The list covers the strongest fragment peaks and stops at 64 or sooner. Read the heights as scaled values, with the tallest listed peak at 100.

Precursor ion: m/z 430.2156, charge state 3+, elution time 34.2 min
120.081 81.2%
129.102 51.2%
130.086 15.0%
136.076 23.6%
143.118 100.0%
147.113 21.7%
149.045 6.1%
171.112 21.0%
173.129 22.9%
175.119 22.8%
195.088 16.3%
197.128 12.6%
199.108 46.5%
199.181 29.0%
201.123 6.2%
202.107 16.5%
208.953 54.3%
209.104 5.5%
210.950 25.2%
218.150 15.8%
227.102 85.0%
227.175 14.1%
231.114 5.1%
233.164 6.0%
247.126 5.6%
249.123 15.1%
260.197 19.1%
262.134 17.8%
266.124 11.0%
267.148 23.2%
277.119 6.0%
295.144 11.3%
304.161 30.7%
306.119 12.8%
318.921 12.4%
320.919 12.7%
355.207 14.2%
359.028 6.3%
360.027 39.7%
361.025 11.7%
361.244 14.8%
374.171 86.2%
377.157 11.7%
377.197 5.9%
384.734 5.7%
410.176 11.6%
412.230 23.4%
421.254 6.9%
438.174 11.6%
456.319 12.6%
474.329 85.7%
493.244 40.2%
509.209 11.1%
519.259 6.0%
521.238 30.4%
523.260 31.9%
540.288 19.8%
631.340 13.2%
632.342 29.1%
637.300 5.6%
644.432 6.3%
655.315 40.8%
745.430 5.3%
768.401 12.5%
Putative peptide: PEFFIDQGHAK (very high, 99%)
Formula: C60H85N15O17
Calculated monoisotopic mass: 1287.6248 Da
Precursor error: +0.1 ppm
Explained intensity: 45%
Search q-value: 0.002
Source protein: BPI fold-containing family B member 1 (BPIFB1, Q8TDL5)
Position in protein: 346-356
Organism: Homo sapiens
Observed mass: 1287.625 Da
Peptide ends: one end was not made by the enzyme
Residues the ladder does not order: P1-E2
Peak labels:
120.081 immonium F
129.102 y1-H2O
130.086 y1-NH3
147.113 y1
199.108 a2
201.123 y2-NH3
218.150 y2
227.102 b2
262.134 y5-NH3 2+
266.124 GHA internal
355.207 y3
374.171 b3
412.230 y4
438.174 DQGH internal
493.244 a4
521.238 b4
523.260 y5-NH3
540.288 y5
637.300 y6-H2O
655.315 y6
768.401 y7

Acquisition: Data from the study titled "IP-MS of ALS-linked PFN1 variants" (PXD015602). The sample was obtained from Homo sapiens. The peptides come from proteins digested with trypsin. Measured on Q Exactive (HCD).